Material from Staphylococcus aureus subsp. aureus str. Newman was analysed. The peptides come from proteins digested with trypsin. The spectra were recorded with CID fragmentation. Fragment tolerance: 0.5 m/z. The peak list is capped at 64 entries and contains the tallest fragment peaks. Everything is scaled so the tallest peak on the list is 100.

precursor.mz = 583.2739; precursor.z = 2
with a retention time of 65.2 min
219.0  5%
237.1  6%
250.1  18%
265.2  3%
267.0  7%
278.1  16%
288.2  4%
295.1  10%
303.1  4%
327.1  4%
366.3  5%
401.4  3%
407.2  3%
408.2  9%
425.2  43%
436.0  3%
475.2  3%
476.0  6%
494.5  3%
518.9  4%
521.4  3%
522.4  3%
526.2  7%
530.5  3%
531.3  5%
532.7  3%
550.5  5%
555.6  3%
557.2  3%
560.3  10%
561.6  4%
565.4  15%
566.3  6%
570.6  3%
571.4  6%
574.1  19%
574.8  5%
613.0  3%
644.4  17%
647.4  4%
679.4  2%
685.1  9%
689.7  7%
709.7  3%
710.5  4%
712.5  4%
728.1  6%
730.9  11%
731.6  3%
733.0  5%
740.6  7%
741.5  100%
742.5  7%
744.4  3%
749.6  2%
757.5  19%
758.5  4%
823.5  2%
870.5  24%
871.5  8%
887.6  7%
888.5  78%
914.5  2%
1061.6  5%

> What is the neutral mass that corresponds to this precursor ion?
By the relation M = (m/z − 1.00728) × 2, M is 1164.533 Da.

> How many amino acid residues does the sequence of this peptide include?
A total of 9 residues.

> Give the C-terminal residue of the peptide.
Lysine (K)

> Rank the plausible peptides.
NYFYPDNPK(+8.01)
Confidence: firm, 99%

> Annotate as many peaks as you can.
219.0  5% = ?
237.1  6% = ?
250.1  18% = a2
265.2  3% = ?
267.0  7% = ?
278.1  16% = b2
288.2  4% = ?
295.1  10% = ?
303.1  4% = ?
327.1  4% = ?
366.3  5% = y3
401.4  3% = ?
407.2  3% = b3-18
408.2  9% = b3-17
425.2  43% = b3
436.0  3% = ?
475.2  3% = ?
476.0  6% = ?
494.5  3% = ?
518.9  4% = ?
521.4  3% = ?
522.4  3% = ?
526.2  7% = ?
530.5  3% = ?
531.3  5% = ?
532.7  3% = ?
550.5  5% = ?
555.6  3% = ?
557.2  3% = ?
560.3  10% = y5-18 or a4
561.6  4% = ?
565.4  15% = ?
566.3  6% = ?
570.6  3% = ?
571.4  6% = b4-17
574.1  19% = p-18(2+)
574.8  5% = ?
613.0  3% = ?
644.4  17% = ?
647.4  4% = ?
679.4  2% = ?
685.1  9% = b5
689.7  7% = ?
709.7  3% = ?
710.5  4% = ?
712.5  4% = ?
728.1  6% = ?
730.9  11% = ?
731.6  3% = ?
733.0  5% = ?
740.6  7% = ?
741.5  100% = y6
742.5  7% = y6 iso1
744.4  3% = ?
749.6  2% = ?
757.5  19% = ?
758.5  4% = ?
823.5  2% = ?
870.5  24% = y7-18
871.5  8% = ?
887.6  7% = ?
888.5  78% = y7
914.5  2% = b7
1061.6  5% = ?

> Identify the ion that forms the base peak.
Identity of m/z 741.5: y6 - the last 6 residues (YPDNPK), charge 1+.